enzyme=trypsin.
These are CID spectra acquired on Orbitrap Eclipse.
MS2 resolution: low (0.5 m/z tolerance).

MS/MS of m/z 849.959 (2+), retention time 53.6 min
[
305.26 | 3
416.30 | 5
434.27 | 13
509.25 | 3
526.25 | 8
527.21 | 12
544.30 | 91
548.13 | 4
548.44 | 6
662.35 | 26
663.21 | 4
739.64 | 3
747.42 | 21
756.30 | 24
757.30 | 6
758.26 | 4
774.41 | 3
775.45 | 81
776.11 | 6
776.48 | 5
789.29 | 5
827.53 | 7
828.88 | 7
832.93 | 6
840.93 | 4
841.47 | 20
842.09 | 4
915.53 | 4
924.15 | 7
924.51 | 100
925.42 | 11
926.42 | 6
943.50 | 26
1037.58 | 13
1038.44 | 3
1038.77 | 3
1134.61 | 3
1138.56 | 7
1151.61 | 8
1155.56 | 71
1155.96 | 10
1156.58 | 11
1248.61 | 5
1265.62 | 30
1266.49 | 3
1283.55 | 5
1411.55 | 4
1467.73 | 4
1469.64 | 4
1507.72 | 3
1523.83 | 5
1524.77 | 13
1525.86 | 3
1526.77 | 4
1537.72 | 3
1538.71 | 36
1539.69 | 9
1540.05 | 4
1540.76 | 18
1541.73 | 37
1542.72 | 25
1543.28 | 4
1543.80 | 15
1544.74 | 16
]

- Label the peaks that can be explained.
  {"416.30": "y4", "544.30": "y5 +Q", "756.30": "y7 +PD", "827.53": "y8 +A", "924.51": "y9 +P", "1037.58": "y10 +L", "1151.61": "y11 +N", "1265.62": "y12 +N", "434.27": "b1 +[TMTpro]-E", "548.44": "b2 +N", "662.35": "b3 +N", "775.45": "b4 +L", "943.50": "b6 +PA", "1155.56": "b8 +PD", "1283.55": "b9 +Q", "1524.77": "b12 +GAL", "526.25": "y5-18", "527.21": "y5-17", "1134.61": "y11-17", "1248.61": "y12-17", "1138.56": "b8-17", "1507.72": "b12-17", "747.42": "a4", "915.53": "a6", "840.93": "prec-18(2+)", "663.21": "b3+i", "757.30": "y7+i", "925.42": "y9+i", "1038.44": "y10+i", "1266.49": "y12+i", "1525.86": "b12+i"}

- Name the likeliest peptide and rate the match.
  [TMTpro]-ENNLPAPDQGALR
How sure: 99%

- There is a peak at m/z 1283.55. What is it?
  The m/z 1283.55 peak is b9, meaning the first 9 residues (ENNLPAPDQ), charge 1+.

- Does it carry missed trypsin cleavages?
  None.

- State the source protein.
  Siderophore synthetase superfamily, group A, Siderophore synthetase large component, acetyltransferase (KY5_5927, A0A291QHM7), residues 77 to 89.